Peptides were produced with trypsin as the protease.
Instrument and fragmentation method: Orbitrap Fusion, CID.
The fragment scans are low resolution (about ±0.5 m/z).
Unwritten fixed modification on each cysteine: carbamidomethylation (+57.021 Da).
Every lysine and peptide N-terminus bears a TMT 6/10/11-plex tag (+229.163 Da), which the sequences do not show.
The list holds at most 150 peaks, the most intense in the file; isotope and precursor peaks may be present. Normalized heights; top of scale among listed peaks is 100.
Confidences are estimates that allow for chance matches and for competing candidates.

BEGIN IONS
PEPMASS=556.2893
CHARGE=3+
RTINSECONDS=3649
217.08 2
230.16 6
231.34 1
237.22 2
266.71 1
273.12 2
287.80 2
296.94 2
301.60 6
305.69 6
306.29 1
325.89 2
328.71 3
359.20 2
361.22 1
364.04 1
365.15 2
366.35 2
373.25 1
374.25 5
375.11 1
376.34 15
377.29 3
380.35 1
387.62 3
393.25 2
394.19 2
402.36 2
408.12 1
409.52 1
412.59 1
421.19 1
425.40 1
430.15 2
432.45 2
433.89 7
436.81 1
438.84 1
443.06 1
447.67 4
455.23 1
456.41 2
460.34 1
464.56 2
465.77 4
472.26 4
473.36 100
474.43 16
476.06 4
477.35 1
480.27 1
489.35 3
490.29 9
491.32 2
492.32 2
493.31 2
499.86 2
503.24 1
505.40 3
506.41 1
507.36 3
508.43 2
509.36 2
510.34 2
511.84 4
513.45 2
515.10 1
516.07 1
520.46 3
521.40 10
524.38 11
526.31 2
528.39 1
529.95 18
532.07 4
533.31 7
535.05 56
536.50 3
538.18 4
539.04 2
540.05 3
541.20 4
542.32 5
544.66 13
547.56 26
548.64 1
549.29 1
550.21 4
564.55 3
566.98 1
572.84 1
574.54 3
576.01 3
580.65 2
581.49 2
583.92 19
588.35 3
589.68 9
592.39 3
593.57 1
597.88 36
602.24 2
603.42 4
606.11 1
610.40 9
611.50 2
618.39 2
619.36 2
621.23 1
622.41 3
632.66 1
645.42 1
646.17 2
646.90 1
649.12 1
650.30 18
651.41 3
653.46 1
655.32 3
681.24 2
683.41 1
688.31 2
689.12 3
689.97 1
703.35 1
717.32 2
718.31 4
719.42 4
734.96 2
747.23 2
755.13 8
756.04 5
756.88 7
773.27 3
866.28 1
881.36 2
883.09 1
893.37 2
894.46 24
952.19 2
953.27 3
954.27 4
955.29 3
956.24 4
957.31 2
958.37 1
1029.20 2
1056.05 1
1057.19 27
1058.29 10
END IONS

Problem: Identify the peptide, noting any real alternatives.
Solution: MECPFYHPK [high, 98%]

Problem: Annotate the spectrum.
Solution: 374.25 -> b4++; 376.34 -> y1; 377.29 -> y1 isotope; 472.26 -> b2-H2O; 473.36 -> y2; 474.43 -> y2 isotope; 490.29 -> b2; 491.32 -> b2 isotope; 589.68 -> y7++; 592.39 -> y3-H2O; 593.57 -> y3-H2O isotope; 597.88 -> b7++; 610.40 -> y3; 611.50 -> y3 isotope; 622.41 -> a3; 650.30 -> b3; 651.41 -> b3 isotope; 894.46 -> b5

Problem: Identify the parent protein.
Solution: Zinc finger CCCH domain-containing protein 14 (ZC3H14, Q6PJT7), residues 691 to 699.

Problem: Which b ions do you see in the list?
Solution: b2, b3, b4, b5 and b7.